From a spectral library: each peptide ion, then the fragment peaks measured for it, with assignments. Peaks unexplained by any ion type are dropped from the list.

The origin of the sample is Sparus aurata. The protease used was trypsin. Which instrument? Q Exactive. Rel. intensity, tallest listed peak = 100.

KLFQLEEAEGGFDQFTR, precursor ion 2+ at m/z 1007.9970
389.217 100 int(LFQ)
551.293 84 y4
927.424 93 y8
1056.467 63 y9
1127.509 75 y10
1385.586 69 y12
1498.669 65 y13
1499.681 65 y13+i
1626.728 45 y14
1773.804 46 y15
How sure: almost certain